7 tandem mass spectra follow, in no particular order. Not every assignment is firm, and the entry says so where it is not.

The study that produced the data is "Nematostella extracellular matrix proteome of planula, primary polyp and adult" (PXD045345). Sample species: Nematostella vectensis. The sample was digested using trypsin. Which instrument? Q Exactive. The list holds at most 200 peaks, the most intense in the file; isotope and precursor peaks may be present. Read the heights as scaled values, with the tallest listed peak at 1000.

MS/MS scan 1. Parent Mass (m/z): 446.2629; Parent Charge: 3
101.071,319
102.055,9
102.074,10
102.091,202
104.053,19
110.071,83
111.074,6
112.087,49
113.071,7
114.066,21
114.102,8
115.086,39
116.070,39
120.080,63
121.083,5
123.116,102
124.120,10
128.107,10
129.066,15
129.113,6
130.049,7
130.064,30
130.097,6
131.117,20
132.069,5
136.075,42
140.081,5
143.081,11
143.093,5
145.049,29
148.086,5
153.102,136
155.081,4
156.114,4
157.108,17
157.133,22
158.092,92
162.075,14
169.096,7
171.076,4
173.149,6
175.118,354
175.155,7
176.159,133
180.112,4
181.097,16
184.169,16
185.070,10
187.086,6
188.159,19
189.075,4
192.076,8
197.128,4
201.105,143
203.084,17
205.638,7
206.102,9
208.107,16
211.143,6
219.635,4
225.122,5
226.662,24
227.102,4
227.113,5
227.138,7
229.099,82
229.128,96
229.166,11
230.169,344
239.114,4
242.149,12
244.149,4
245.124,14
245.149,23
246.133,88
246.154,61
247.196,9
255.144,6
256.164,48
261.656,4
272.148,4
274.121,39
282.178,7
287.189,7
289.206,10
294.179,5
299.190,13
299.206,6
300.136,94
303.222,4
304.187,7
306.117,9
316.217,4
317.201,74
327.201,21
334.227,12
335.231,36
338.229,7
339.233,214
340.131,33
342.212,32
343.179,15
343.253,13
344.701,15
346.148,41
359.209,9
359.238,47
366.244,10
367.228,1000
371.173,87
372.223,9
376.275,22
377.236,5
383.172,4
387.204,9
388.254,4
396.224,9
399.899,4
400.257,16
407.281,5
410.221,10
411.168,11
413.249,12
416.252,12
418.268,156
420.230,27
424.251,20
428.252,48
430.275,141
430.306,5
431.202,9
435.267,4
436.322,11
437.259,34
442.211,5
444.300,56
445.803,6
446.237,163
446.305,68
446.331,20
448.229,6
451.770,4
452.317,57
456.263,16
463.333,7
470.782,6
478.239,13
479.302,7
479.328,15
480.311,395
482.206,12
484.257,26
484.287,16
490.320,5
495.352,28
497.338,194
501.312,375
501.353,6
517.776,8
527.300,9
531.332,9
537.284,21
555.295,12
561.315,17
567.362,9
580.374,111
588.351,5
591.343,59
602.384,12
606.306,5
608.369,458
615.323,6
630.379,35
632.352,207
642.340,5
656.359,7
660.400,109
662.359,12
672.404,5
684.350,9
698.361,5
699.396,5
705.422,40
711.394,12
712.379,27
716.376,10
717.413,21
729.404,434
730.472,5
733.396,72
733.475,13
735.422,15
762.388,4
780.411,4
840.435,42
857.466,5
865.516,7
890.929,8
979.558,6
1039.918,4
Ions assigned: y1 +R at 175.118, y2 +A at 246.154, y3 +L at 359.238, y4 +A at 430.275, y5 +A at 501.312, y6 +M at 632.352, y7 +P at 729.404, y8 +Q at 857.466, b1 +(tmt)-H at 367.228, b2 +I at 480.311, b3 +Q at 608.369, b4 +P at 705.422, y1-H2O at 157.108, y1-NH3 at 158.092, y2-NH3 at 229.128, y3-NH3 at 342.212, y4-NH3 at 413.249, y5-NH3 at 484.287, y6-NH3 at 615.323, y7-NH3 at 712.379, y8-NH3 at 840.435, b3-NH3 at 591.343, b4-NH3^2 at 344.701, b5-NH3^2 at 410.221, a1 at 339.233, a2 at 452.317, a3 at 580.374, internal-AA-CO at 115.086, internal-AA at 143.081, internal-PM-CO at 201.105, internal-MA at 203.084, internal-PM at 229.099, internal-IQ at 242.149, internal-AAL at 256.164, internal-MAA at 274.121, internal-PMA at 300.136, internal-AALA at 327.201, internal-PMAA at 371.173, internal-MAAL at 387.204, internal-PMAAL at 484.257, internal-PMAALA at 555.295, Q immonium at 101.071, M immonium at 104.053, H immonium at 110.071, R-NH3 immonium at 112.087, R immonium at 129.113, whole tag at 230.169, Q immonium 13C at 102.074, H immonium 13C at 111.074
Putative peptide: (tmt)-HIQPMAALAR (confidence 0.99)
Theoretical neutral mass: 1335.7648 Da
Mass error: +1.5 ppm
Bond coverage: 9 of 9
Source protein: Suppressor of Ty 6 homolog (NEMVEDRAFT_v1g192816, A7SRR7)
Residues: 1263-1272
Organism: Nematostella vectensis
Measured neutral mass: 1335.767 Da
Stretches of unproven order: none

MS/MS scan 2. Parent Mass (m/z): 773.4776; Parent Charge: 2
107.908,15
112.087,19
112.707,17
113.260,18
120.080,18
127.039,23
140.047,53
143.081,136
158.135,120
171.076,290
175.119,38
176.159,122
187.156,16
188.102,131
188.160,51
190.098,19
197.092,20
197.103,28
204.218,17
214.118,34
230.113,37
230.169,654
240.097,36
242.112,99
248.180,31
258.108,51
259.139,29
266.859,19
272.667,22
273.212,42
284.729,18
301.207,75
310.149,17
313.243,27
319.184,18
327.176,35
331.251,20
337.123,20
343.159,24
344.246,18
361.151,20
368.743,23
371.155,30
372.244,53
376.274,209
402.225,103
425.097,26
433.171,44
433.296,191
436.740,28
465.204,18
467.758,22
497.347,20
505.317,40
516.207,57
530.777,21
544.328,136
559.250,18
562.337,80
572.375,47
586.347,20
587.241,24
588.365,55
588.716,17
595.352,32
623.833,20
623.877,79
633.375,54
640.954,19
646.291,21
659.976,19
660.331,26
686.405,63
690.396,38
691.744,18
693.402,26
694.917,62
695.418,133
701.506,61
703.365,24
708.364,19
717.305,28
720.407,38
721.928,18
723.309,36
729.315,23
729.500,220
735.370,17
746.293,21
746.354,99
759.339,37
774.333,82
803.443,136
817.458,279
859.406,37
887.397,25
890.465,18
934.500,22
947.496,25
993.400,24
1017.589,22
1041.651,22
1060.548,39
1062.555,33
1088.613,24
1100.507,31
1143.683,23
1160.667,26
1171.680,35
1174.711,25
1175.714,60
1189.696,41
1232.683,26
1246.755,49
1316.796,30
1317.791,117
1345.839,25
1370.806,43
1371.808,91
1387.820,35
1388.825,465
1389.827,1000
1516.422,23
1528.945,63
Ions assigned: y1 +K(tmt) at 376.274, y2 +E at 505.317, y3 +Q at 633.375, y4 +S at 720.407, y5 +P at 817.458, y6 +K(tmt) at 1174.711, b1 +(tmt)-A at 301.207, b2 +A at 372.244, b3 +K(tmt) at 729.500, b6 +PSQ at 1041.651, a1 at 273.212, a2 at 344.246, a3 at 701.506, whole tag at 230.169
Putative peptide: (tmt)-AAK(tmt)PSQEK(tmt) (confidence 0.90)
Theoretical neutral mass: 1544.9495 Da
Mass error: -5.7 ppm
Bond coverage: 7 of 7
Source protein: Caspase-3 (NEMVEDRAFT_v1g234845, A7S364)
Residues: 45-52
Organism: Nematostella vectensis
Measured neutral mass: 1544.941 Da
Stretches of unproven order: none

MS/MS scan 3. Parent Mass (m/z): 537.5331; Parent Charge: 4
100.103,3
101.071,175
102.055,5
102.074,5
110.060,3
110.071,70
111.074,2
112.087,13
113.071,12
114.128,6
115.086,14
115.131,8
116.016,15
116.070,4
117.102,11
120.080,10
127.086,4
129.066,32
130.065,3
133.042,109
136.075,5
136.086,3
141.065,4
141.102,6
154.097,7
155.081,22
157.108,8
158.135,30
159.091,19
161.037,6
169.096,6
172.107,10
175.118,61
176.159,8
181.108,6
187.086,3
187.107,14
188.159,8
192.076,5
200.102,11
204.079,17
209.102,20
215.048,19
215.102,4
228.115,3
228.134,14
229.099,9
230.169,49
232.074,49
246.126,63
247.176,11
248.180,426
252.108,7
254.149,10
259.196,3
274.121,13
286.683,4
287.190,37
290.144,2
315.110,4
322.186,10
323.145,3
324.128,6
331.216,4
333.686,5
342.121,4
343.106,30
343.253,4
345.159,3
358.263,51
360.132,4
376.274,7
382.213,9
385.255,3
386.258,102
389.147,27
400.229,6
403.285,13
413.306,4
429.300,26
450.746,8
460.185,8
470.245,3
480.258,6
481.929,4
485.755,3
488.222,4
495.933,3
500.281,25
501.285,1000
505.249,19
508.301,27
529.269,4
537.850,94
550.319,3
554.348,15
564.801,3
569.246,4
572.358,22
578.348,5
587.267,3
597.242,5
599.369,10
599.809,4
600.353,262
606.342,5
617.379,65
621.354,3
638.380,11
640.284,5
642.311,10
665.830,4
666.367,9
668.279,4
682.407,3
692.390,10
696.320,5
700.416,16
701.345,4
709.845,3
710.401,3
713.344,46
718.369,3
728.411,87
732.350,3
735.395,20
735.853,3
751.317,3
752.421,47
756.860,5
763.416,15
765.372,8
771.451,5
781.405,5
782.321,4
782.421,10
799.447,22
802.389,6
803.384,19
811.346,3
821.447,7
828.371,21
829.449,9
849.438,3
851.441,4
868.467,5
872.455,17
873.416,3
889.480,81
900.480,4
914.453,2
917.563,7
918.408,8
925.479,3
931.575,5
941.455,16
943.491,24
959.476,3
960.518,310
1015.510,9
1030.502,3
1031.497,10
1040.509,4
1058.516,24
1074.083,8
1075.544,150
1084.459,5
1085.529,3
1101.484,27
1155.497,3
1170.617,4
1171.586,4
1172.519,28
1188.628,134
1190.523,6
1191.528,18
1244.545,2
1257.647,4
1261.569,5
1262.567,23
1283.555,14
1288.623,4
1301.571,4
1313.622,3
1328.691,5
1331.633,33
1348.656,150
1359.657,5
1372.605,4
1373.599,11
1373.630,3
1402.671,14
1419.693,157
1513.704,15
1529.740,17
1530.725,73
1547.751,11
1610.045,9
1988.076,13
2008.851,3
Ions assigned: none made
Putative peptide: unknown
Measured neutral mass: 2146.103 Da

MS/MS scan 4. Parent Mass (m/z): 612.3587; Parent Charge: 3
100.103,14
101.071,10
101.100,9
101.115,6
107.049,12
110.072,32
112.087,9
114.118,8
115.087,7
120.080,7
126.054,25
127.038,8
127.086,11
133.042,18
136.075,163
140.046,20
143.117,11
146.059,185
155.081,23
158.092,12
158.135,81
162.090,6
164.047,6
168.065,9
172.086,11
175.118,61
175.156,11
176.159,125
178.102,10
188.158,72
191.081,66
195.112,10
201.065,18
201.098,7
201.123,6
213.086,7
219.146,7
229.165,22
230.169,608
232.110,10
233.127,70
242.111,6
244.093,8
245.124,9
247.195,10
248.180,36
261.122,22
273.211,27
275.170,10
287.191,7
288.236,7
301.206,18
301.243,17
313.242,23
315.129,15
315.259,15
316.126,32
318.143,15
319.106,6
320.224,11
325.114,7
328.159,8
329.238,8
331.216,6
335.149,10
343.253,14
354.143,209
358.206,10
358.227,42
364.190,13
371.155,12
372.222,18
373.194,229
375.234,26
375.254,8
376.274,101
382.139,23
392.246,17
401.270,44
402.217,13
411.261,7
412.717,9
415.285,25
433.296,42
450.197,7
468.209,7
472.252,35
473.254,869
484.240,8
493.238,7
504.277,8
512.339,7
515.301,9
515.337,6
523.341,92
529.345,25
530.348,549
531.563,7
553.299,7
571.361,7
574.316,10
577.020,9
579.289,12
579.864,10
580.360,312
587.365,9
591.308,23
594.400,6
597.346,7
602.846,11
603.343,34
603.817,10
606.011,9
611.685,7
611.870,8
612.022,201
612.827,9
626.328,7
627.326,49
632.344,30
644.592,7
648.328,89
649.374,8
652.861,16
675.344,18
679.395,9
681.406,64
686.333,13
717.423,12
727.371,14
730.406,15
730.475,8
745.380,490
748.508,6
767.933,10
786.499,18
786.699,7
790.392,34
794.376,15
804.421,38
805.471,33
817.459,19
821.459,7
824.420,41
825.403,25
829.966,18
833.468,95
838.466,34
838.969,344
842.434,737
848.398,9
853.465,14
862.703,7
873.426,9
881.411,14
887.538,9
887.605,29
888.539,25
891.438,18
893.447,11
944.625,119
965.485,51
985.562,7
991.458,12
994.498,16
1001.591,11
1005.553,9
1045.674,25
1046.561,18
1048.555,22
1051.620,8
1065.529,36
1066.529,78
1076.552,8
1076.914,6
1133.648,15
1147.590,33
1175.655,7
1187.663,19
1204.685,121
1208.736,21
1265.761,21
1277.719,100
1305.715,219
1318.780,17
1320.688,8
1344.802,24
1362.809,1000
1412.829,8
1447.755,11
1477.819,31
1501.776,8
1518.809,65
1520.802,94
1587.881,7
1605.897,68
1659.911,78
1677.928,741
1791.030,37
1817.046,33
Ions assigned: none made
Putative peptide: unassigned
Measured neutral mass: 1834.054 Da

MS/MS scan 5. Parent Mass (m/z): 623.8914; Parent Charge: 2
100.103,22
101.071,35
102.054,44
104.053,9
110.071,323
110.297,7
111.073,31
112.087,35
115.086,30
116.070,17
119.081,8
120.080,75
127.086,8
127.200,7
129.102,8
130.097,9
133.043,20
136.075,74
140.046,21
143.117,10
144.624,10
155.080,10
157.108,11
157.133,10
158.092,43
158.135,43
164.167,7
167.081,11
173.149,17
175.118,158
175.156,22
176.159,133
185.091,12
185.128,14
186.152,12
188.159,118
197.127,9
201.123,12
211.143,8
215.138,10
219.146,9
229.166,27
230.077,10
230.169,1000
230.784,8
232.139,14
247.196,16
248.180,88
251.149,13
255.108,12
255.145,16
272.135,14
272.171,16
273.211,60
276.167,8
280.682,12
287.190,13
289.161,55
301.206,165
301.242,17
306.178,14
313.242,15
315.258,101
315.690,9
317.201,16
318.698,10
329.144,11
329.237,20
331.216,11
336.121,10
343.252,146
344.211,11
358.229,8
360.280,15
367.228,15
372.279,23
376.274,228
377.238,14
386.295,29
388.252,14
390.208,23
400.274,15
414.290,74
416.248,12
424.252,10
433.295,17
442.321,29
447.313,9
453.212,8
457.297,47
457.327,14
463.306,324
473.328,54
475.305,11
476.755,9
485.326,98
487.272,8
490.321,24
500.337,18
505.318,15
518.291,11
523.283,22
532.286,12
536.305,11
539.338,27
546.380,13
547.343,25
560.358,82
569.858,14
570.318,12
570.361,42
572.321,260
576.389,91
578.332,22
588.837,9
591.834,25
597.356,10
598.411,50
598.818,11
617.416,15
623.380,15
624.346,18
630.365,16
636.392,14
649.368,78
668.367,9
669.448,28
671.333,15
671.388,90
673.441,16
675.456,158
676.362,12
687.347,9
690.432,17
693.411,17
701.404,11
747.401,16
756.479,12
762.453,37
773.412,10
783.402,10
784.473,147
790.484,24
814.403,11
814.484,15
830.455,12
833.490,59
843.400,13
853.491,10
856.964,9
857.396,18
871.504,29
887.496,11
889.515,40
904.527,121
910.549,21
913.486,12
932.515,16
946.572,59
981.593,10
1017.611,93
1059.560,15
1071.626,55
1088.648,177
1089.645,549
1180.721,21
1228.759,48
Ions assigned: y1 +K(tmt) at 376.274, y2 +S at 463.306, y3 +I at 576.389, y4 +V at 675.456, y5 +D at 790.484, y6 +N at 904.527, b1 +(tmt)-I at 343.252, b2 +N at 457.297, b3 +D at 572.321, b4 +V at 671.388, b5 +I at 784.473, b6 +S at 871.504, y6-NH3 at 887.496, b6-H2O at 853.491, a1 at 315.258, a5 at 756.479, internal-NDV at 329.144, whole tag at 230.169
Putative peptide: (tmt)-INDVISK(tmt) (confidence 0.85)
Theoretical neutral mass: 1245.7698 Da
Mass error: -1.3 ppm
Bond coverage: 6 of 6
Source protein: Uncharacterized protein (NEMVEDRAFT_v1g189681, A7SGQ5)
Residues: 351-357
Organism: Nematostella vectensis
Measured neutral mass: 1245.768 Da
Stretches of unproven order: none

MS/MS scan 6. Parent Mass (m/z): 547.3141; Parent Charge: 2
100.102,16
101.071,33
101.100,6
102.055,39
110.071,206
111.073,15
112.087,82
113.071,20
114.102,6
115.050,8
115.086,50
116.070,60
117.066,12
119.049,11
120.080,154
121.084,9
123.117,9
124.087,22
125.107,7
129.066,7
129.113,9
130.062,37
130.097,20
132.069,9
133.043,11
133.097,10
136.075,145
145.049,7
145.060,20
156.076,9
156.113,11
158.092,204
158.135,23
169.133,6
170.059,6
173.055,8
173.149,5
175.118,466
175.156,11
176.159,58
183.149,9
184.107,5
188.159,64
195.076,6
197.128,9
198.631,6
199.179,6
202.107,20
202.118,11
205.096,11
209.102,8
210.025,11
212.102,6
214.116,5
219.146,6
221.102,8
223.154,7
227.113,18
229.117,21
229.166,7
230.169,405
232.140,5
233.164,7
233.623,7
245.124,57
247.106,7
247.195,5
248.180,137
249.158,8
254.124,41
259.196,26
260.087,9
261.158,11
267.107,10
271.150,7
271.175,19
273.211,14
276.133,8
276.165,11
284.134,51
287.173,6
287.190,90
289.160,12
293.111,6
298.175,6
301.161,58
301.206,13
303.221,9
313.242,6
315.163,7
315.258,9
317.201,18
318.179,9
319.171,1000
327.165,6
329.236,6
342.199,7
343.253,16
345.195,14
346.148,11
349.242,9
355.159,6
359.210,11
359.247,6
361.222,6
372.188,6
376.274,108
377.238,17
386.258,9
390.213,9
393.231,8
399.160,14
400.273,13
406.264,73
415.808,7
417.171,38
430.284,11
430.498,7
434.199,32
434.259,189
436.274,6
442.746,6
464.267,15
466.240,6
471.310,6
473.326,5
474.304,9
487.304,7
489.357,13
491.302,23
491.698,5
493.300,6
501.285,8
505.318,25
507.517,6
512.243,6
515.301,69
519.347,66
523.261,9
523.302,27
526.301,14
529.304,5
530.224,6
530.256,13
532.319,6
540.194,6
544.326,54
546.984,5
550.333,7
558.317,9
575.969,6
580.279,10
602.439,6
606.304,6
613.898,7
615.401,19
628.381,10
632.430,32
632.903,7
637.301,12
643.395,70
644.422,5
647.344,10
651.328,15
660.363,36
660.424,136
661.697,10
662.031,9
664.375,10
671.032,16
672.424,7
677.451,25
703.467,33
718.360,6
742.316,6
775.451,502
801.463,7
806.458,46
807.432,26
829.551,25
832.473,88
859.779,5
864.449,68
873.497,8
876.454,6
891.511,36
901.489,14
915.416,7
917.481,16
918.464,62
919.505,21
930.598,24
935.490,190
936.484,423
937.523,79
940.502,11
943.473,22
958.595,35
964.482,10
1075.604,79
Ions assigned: y1 +R at 175.118, y3 +GS at 319.171, y4 +D at 434.199, y6 +LL at 660.363, y7 +F at 807.432, b1 +(tmt)-G at 287.190, b2 +F at 434.259, b4 +LL at 660.424, b5 +D at 775.451, b6 +G at 832.473, b7 +S at 919.505, y1-NH3 at 158.092, y2-NH3 at 245.124, y3-H2O at 301.161, y4-NH3 at 417.171, y5-NH3 at 530.256, b7-H2O at 901.489, a1 at 259.196, a2 at 406.264, a3 at 519.347, a4 at 632.430, a7 at 891.511, internal-GS-CO at 117.066, internal-GS at 145.060, internal-DG at 173.055, internal-LD at 229.117, internal-FL-CO at 233.164, internal-DGS at 260.087, internal-FL at 261.158, internal-LLD at 342.199, R-NH3 immonium at 112.087, F immonium at 120.080, R immonium at 129.113, whole tag at 230.169, F immonium 13C at 121.084
Putative peptide: (tmt)-GFLLDGSR (confidence 0.60); alternatively (tmt)-GFLIDGSR (confidence 0.10)
The sequence fits with Ile and with Leu.
Measured neutral mass: 1092.614 Da

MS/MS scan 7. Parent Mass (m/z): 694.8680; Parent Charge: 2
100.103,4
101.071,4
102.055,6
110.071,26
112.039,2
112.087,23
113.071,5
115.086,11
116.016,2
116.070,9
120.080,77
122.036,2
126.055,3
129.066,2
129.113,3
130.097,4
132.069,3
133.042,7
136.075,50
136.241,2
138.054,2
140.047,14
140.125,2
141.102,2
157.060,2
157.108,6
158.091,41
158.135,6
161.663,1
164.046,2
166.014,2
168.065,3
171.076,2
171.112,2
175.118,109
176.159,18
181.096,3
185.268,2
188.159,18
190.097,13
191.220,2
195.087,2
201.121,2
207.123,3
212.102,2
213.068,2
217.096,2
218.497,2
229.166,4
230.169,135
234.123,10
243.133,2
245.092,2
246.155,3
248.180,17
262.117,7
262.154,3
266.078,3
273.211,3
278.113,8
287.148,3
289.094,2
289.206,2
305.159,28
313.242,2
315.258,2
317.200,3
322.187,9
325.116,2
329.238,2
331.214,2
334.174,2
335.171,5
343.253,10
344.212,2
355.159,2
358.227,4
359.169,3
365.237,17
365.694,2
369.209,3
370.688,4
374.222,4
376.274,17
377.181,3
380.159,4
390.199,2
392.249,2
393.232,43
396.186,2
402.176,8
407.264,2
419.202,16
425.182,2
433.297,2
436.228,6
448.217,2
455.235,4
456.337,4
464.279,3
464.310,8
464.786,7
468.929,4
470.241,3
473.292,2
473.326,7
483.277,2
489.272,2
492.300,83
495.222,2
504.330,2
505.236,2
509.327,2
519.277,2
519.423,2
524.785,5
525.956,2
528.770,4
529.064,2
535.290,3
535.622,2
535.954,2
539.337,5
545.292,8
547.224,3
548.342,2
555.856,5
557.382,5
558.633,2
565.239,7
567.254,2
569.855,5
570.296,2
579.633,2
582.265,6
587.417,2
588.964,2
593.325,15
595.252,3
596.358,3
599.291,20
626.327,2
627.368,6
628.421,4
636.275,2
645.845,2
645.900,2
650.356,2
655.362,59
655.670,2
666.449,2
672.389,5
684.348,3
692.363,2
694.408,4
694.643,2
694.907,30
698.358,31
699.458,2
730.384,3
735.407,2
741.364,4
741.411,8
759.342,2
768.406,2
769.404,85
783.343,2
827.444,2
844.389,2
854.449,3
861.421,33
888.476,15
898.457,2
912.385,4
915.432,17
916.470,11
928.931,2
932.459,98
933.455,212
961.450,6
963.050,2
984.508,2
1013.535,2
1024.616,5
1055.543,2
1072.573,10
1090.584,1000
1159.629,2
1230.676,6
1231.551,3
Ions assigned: none made
Putative peptide: not identified
Measured neutral mass: 1387.721 Da